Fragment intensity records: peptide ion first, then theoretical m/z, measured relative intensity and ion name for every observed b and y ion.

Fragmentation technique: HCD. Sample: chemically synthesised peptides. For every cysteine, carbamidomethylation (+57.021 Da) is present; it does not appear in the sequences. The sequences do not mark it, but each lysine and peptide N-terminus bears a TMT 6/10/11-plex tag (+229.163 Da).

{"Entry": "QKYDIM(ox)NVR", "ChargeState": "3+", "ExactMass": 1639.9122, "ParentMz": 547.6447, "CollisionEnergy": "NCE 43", "ions": [[175.119, 0.57, "y1"], [274.187, 0.07, "y2"], [358.247, 0.17, "b2^2"], [388.230, 0.08, "y3"], [439.779, 0.06, "b3^2"], [497.292, 1.00, "b4^2"], [553.834, 0.16, "b5^2"], [627.352, 0.02, "b6^2"], [648.350, 0.01, "y5"], [684.373, 0.01, "b7^2"]]}

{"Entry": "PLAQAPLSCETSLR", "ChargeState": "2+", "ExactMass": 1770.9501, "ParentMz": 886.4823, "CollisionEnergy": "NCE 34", "ions": [[175.119, 0.67, "y1"], [288.203, 0.08, "y2"], [327.223, 0.07, "b1"], [375.235, 0.06, "y3"], [440.307, 0.78, "b2"], [476.283, 0.32, "y4"], [511.344, 0.80, "b3"], [605.325, 0.05, "y5"], [639.403, 1.00, "b4"], [710.440, 1.00, "b5"], [765.356, 0.08, "y6"], [852.388, 0.13, "y7"], [920.577, 0.19, "b7"], [1007.609, 0.11, "b8"], [1062.525, 0.65, "y9"], [1133.562, 0.37, "y10"], [1261.620, 0.25, "y11"], [1296.682, 0.09, "b10"], [1332.658, 0.29, "y12"], [1445.742, 0.09, "y13"], [1597.846, 0.05, "b13"]]}

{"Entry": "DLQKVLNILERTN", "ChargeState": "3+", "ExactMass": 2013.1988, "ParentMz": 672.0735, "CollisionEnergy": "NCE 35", "ions": [[133.061, 0.13, "y1"], [234.108, 0.16, "y2"], [345.197, 0.58, "b1"], [390.210, 0.21, "y3"], [472.302, 0.70, "b4^2"], [519.252, 0.07, "y4"], [521.837, 0.69, "b5^2"], [578.379, 0.45, "b6^2"], [586.340, 0.12, "b3"], [632.336, 0.11, "y5"], [635.400, 1.00, "b7^2"], [691.942, 0.44, "b8^2"], [714.940, 0.06, "y10^2"], [745.420, 0.07, "y6"], [748.484, 0.17, "b9^2"], [778.970, 0.06, "y11^2"], [813.006, 0.18, "b10^2"], [835.512, 0.15, "y12^2"], [859.463, 0.11, "y7"], [943.598, 0.01, "b4"], [972.547, 0.10, "y8"], [1071.616, 0.05, "y9"]]}

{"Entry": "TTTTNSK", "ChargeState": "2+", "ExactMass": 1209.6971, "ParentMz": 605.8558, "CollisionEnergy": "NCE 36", "ions": [[331.218, 1.00, "b1"], [376.276, 0.57, "y1"], [432.266, 0.59, "b2"], [463.308, 0.60, "y2"], [533.313, 0.26, "b3"], [577.351, 0.64, "y3"], [634.361, 0.26, "b4"], [678.398, 0.62, "y4"], [748.404, 0.23, "b5"], [779.446, 0.53, "y5"], [835.436, 0.19, "b6"], [880.494, 0.88, "y6"]]}

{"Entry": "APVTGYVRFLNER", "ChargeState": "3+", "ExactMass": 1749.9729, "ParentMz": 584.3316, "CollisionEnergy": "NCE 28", "ions": [[175.119, 1.00, "y1"], [301.207, 0.51, "b1"], [304.162, 0.10, "y2"], [339.682, 0.03, "y5^2"], [398.260, 0.02, "b2"], [417.733, 0.03, "y6^2"], [418.204, 0.09, "y3"], [467.267, 0.03, "y7^2"], [497.328, 0.13, "b3"], [531.289, 0.09, "y4"], [537.319, 0.31, "b8^2"], [548.799, 0.03, "y8^2"], [577.309, 0.05, "y9^2"], [598.376, 0.10, "b4"], [627.833, 0.04, "y10^2"], [655.398, 0.32, "b5"], [667.395, 0.13, "b10^2"], [678.357, 0.19, "y5"], [724.417, 0.17, "b11^2"], [725.894, 0.64, "y12^2"], [788.938, 0.79, "b12^2"], [818.461, 0.19, "b6"], [917.529, 0.04, "b7"]]}